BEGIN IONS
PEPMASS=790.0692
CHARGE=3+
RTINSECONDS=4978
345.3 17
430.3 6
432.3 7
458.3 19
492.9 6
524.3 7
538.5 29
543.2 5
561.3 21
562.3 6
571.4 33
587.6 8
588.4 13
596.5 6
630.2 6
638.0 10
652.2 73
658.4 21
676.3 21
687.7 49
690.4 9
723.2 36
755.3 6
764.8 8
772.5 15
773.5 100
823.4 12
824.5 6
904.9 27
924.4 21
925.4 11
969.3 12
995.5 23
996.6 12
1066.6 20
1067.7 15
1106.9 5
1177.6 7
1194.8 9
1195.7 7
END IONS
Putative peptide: (tmt)-RPYPTAC(cam)VQAATFDESVAR
Match probability: 0.99
Next best: nothing close
Formula: C100[13C]4H163N28[15N]O32S
Precursor mass error: +0.6 ppm
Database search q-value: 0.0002
Source protein: NAD-dependent protein deacetylase Sirt2 (PAPYR_1070, A0ABQ8UTH4)
Taxon: Paratrimastix pyriformis
Neutral mass: 2367.186 Da
Stretches of unproven order: R1-A6, V8-Q9, V17-R19
Fragment ions:
* 345.3 = y3+
* 432.3 = y4+
* 458.3 = b6++
* 538.5 = b7++
* 543.2 = y5-H2O+
* 561.3 = y5+
* 562.3 = y5+ isotope
* 652.2 = b9++
* 658.4 = y6-H2O+
* 676.3 = y6+
* 687.7 = b10++
* 723.2 = b11++
* 773.5 = b12++
* 823.4 = y7+
* 824.5 = y7+ isotope
* 904.9 = b14++
* 924.4 = y8+
* 925.4 = y8+ isotope
* 969.3 = b15++
* 995.5 = y9+
* 996.6 = y9+ isotope
* 1066.6 = y10+
* 1067.7 = y10+ isotope
* 1177.6 = y11-NH3+

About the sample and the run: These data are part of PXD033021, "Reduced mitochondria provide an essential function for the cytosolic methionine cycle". The sample was obtained from Paratrimastix pyriformis. Sample conditions: material: cells; tmt channels: differential centrifugation subcellular fractions (LOPIT). The protease here was trypsin. Data were collected with CID fragmentation on Orbitrap Fusion. Fragment m/z values are accurate only to about 0.5.